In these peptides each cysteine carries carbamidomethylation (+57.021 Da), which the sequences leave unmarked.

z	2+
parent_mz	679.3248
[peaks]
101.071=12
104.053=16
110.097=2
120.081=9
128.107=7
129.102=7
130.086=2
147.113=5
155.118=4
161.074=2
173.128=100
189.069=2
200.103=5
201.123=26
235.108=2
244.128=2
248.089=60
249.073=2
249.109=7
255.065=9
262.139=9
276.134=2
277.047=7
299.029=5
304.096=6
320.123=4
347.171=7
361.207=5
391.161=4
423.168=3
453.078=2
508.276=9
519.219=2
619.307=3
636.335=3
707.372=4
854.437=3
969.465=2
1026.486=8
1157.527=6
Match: TVMGDFAQFVDK (confidence 0.99)
Mass error: -2.5 ppm; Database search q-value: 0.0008; From protein: Albumin (Alb, P02770); Organism: Rattus norvegicus; Order taken from the database: T1-V2
What each peak is: y1 147.113, y2 262.139, y3 361.207, y4 508.276, y5 636.335, y6 707.372, y7 854.437, y8 969.465, y9 1026.486, y10 1157.527, b2 201.123, y1-H2O 129.102, y1-NH3 130.086, y2-H2O 244.128, y5-NH3 619.307, a2 173.128, internal MG-CO 161.074, internal MG 189.069, internal AQ 200.103, internal QF 276.134, internal MGD 304.096, internal GDF 320.123, internal FAQ 347.171, internal GDFA 391.161, imm. Q 101.071, imm. M 104.053, imm. F 120.081

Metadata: Source species: Rattus norvegicus. Sample conditions: method: nanoLC-MS/MS, data-dependent acquisition, label-free. Digestion of the proteins employed trypsin.